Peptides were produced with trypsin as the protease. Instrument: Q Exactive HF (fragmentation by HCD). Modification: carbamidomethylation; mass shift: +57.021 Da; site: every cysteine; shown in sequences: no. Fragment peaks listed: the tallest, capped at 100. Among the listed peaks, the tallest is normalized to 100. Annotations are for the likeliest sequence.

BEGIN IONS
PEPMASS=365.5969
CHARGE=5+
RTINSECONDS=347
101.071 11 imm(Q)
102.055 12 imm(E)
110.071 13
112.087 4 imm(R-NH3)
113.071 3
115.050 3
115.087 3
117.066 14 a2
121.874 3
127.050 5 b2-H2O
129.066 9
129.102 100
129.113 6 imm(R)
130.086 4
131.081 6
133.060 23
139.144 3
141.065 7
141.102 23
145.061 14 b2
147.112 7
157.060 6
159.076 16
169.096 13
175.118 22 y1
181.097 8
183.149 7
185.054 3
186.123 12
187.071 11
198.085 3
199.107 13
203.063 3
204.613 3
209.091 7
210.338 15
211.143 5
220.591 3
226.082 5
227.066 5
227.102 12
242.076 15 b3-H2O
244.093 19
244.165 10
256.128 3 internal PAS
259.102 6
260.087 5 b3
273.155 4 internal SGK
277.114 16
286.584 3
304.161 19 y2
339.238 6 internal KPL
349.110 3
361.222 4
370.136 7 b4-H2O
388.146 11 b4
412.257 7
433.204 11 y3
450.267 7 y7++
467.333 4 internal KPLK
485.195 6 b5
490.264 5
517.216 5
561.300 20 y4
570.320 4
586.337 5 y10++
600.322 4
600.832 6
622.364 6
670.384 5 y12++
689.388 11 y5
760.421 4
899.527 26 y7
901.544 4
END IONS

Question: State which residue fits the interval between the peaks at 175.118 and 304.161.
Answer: They sit 129.043 apart, and that matches glutamate (E) (residue mass 129.043).

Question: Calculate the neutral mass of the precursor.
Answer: A neutral mass of 1822.948 Da follows from (m/z − 1.00728) × 5.

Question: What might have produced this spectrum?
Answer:
1. GSDQPPASGKPLKKEER | high, 99%

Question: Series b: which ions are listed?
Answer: b2, b3, b4 and b5.

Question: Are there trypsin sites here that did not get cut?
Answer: Yes: after K13 and K14 (2 in all).

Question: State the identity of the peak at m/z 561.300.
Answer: The peak at m/z 561.300 is y4: the last 4 residues (KEER), charge 1+.

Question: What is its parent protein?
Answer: Dynein axonemal heavy chain 8 (Dnah8, Q91XQ0), residues 1183 to 1199.